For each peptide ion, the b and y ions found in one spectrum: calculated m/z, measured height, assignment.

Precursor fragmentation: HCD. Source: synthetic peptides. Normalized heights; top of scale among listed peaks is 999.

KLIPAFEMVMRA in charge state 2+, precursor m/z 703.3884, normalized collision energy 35
(242.186 119) [b2],(246.156 16) [y2],(355.270 360) [b3],(377.197 20) [y3],(476.265 20) [y4]
(526.257 131) [y9++],(582.799 30) [y10++],(607.305 70) [y5],(639.341 5) [y11++],(736.348 53) [y6]
(799.471 5) [b7],(883.416 91) [y7],(954.454 79) [y8],(1051.506 999) [y9],(1164.590 105) [y10]
(1277.674 53) [y11]

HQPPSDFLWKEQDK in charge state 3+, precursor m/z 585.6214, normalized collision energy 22
(147.113 70) [y1],(266.125 477) [b2],(405.182 15) [b7++],(417.211 50) [y6++],(461.725 18) [b8++]
(473.753 16) [y7++],(519.241 24) [y4],(547.287 138) [y8++],(554.764 16) [b9++],(647.336 40) [y5]
(662.289 84) [b6],(683.333 17) [b11++],(696.843 62) [y11++],(745.370 999) [y12++],(804.876 36) [b13++]
(833.415 80) [y6],(922.442 36) [b8],(946.499 28) [y7],(1108.521 11) [b9]

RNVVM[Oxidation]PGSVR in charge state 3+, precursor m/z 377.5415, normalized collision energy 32
(175.119 181) [y1],(185.614 9) [b3++],(235.148 61) [b4++],(258.150 72) [y5++],(271.151 124) [b2]
(274.187 21) [y2],(308.665 11) [b5++],(361.219 60) [y3],(370.220 794) [b3],(418.241 170) [y4]
(469.288 712) [b4],(515.294 999) [y5],(616.324 41) [b5],(662.329 24) [y6],(770.398 16) [b7]